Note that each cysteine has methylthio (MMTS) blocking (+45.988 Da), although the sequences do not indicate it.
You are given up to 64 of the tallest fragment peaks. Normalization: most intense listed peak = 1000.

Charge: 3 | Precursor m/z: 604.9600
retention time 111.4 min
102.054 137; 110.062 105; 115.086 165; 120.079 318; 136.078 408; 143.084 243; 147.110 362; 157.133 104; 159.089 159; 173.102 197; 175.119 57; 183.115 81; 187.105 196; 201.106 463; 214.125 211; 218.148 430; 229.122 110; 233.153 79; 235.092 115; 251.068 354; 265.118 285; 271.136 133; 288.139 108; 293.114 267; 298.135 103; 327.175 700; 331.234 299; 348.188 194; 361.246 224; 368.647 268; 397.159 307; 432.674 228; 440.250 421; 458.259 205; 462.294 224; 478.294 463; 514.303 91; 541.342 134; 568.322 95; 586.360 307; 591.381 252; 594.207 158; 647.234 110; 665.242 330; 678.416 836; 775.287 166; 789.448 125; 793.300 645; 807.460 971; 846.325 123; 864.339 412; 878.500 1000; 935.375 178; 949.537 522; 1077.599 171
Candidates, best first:
#1 YEGEDAAGAAAESLFIAK (confidence 0.99)
Mods: none; Precursor mass error: +0.2 ppm; Bond coverage: 14 of 17; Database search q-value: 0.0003; Protein: Fructose-bisphosphate aldolase (HPBE_LOCUS19354, A0A3P8F538); Protein positions: 321-338; Residues the ladder does not order: Y1-E2, G3-D5
Annotation:
878.500,y8
807.460,y7
678.416,y6
793.300,b8
949.537,y9
478.294,y4
218.148,y2
864.339,b9
136.078,Imm-Y
147.110,y1
665.242,b6
120.079,Imm-F
331.234,y3
265.118,a2
293.114,b2
591.381,y5
935.375,b10
1077.599,y11
775.287,b8-H2O
594.207,b5
102.054,Imm-E
789.448,y7-H2O
846.325,b9-H2O
647.234,b6-H2O

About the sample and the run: Species sampled: Heligmosomoides polygyrus bakeri. Conditions of this sample: material: excretory-secretory products; time: L4 stage (6 days post infection). The sample was digested using trypsin. The experiment used LTQ Orbitrap Elite as its mass spectrometer.